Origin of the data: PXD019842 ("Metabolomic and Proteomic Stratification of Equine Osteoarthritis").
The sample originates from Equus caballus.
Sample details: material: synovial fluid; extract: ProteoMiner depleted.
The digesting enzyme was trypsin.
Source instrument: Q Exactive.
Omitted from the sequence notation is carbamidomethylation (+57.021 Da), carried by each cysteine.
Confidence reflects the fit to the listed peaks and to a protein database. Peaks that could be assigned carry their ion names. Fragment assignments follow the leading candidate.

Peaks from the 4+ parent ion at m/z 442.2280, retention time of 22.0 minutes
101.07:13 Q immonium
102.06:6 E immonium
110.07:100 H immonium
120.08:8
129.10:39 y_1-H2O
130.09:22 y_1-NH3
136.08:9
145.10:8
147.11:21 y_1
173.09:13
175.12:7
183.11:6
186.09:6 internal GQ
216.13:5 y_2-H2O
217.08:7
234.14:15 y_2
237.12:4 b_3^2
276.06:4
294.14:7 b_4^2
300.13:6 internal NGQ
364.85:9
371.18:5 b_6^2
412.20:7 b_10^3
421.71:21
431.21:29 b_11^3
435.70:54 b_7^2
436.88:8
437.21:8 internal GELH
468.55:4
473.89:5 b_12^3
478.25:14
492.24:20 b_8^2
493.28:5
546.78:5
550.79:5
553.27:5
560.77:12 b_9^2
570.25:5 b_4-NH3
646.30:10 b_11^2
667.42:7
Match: RCRNPGELHNGQISK - secure, 99%
Modified residues: only the fixed ones | Theoretical neutral mass: 1764.8802 Da | Mass error: +1.5 ppm | Share of listed intensity explained: 73% | Bond coverage: 11 of 14 | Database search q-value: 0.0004 | Observed mass: 1764.883 Da | Residues whose order the peaks leave open: R1-R3, P5-G6